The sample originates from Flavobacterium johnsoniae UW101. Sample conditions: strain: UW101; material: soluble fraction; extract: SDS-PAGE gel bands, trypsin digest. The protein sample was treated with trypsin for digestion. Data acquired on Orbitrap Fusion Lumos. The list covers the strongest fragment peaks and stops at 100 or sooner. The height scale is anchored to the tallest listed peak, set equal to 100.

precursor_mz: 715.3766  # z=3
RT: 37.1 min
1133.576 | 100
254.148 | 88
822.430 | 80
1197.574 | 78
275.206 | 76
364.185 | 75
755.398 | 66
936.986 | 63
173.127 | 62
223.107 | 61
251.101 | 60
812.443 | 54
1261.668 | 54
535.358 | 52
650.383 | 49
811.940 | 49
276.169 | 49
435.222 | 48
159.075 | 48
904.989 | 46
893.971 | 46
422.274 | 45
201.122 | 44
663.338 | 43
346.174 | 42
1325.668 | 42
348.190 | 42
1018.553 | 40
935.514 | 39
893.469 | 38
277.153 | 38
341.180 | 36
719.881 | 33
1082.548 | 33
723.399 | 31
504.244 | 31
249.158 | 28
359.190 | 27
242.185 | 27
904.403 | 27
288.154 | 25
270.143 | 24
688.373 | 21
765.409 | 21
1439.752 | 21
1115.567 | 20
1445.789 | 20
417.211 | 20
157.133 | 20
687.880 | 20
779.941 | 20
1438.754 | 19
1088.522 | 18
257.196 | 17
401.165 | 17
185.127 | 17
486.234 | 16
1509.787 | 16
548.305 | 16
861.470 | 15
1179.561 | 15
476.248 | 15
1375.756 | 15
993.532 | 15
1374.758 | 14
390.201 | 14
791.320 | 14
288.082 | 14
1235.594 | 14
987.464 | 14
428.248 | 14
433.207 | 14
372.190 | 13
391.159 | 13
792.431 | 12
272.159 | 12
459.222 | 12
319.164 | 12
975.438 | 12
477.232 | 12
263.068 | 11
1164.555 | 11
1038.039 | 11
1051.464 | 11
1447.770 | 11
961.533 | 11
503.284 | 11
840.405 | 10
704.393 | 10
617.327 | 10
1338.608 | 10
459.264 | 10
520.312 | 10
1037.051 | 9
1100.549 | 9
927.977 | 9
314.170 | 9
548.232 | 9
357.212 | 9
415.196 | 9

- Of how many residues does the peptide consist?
  19 residues in total.

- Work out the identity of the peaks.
  275.21,y2
422.27,y3
535.36,y4
650.38,y5
765.41,y6
822.43,y7
935.51,y8
1082.55,y9
1197.57,y10
1325.67,y11
663.34,y11²⁺
1438.75,y12
719.88,y12²⁺
1509.79,y13
755.40,y13²⁺
811.94,y14²⁺
893.47,y15²⁺
936.99,y16²⁺
993.53,y17²⁺
1037.05,y18²⁺
159.08,b2
272.16,b3
359.19,b4
257.20,y2-H2O
1018.55,y9-CH4SO
1133.58,y10-CH4SO
1179.56,y10-H2O
1261.67,y11-CH4SO
1374.76,y12-CH4SO
687.88,y12-CH4SO²⁺
1445.79,y13-CH4SO
723.40,y13-CH4SO²⁺
779.94,y14-CH4SO²⁺
861.47,y15-CH4SO²⁺
904.99,y16-CH4SO²⁺
927.98,y16-H2O²⁺
961.53,y17-CH4SO²⁺
254.15,b3-H2O
341.18,b4-H2O
504.24,b5-H2O
617.33,b6-H2O
157.13,internal LA-CO
173.13,internal SL-CO
185.13,internal LA
201.12,internal SL
223.11,internal SY-CO
242.19,internal LK
249.16,internal YL-CO
251.10,internal SY
263.07,internal DM(+15.99)
270.14,internal SLS-H2O
276.17,internal FK
277.15,internal YL
288.08,internal GDD
288.15,internal SLS
346.17,internal LSY-H2O
348.19,internal YLA
357.21,internal LKD
364.19,internal LSY
391.16,internal KDM(+15.99)
401.17,internal LGDD
428.25,internal ALKD
435.22,internal SYLA
812.44,y14²⁺ isotope
893.97,y15²⁺ isotope
1375.76,y12-CH4SO isotope
1439.75,y12 isotope

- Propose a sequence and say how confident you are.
  ASLSYLALKDM(+15.99)LGDDLFKK
Confidence: 99%
Other contenders: -

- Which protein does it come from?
  Aminopeptidase N-like protein peptidase family M1 (Fjoh_4868, A5FA98), residues 475 to 493.

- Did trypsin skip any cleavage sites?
  2 found, after K9 and K18.

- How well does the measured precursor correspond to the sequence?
  Computed m/z 715.3818, giving -7.2 ppm error.